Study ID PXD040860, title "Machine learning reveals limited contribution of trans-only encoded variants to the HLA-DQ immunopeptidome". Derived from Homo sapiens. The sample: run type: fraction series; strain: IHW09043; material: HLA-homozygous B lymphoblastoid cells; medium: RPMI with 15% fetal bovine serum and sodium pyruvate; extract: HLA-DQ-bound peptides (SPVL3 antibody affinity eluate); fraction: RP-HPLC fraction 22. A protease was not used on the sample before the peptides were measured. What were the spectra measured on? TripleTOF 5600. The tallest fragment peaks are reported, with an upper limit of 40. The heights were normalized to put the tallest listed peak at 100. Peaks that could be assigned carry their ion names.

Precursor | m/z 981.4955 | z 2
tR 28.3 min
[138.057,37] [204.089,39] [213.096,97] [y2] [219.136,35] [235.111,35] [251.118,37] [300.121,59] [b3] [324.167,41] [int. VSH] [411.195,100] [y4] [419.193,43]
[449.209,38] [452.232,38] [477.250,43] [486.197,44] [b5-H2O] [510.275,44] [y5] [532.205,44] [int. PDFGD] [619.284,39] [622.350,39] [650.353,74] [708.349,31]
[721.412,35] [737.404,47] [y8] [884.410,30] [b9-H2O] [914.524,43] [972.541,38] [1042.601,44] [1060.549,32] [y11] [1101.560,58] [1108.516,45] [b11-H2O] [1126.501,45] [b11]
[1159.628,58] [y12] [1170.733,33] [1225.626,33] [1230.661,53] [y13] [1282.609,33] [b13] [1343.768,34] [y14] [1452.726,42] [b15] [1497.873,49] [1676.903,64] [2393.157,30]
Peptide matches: {"SPDFGDIAVSHVGAVVPTHG": "99%"}
Modifications: none
Chemical formula: C87H132N24O28
Theoretical neutral mass: 1960.9643 Da
Share of listed intensity explained: 47%
Bonds covered: 11 of 19
Protein: Soluble calcium-activated nucleotidase 1 (CANT1, Q8WVQ1)
Residues: 324-343
Observed mass: 1960.976 Da
Residues the ladder does not order: S1-D3, F4-D6, S10-H11, A14-V15, P17-T18, H19-G20